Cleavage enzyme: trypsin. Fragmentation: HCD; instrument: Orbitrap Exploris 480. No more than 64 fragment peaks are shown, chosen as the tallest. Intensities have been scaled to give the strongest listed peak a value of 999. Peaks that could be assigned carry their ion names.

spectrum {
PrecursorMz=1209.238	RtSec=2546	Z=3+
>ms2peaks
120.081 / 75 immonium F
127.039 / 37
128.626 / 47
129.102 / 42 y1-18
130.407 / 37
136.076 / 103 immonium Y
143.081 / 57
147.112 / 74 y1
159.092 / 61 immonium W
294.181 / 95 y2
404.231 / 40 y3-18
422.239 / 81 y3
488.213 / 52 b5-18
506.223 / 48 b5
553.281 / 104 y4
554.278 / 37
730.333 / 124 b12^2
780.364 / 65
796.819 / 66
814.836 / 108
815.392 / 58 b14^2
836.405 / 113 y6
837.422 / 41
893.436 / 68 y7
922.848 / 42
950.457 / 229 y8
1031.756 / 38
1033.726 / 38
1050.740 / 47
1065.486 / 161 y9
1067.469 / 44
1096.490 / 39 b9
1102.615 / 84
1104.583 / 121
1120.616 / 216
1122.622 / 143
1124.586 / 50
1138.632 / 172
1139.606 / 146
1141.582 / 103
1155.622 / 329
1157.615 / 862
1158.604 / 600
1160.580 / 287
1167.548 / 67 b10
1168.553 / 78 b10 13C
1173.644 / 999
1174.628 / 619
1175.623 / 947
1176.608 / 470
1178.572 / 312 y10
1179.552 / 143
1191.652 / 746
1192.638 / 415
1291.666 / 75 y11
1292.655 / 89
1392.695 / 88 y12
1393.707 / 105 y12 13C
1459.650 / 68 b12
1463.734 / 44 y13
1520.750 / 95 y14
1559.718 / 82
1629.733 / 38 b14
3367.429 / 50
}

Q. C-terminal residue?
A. Lysine, K.

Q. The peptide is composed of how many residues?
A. 32 residues long.

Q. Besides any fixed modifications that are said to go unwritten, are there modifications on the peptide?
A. Negative.

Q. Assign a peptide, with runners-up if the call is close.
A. {"FTEGAFKEWAYEVAAEEFGATLLDGGPWMQFK": "near certain, 99%"}

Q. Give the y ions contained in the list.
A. y1, y2, y3, y4, y6, y7, y8, y9, y10, y11, y12, y13 and y14.

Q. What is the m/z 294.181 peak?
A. The peak at m/z 294.181 is the ion y2, which here means the last 2 residues (FK), charge 1+.

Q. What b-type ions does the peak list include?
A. b5, b9, b10, b12 and b14.

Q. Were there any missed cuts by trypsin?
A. Count: 1. Location: after K7.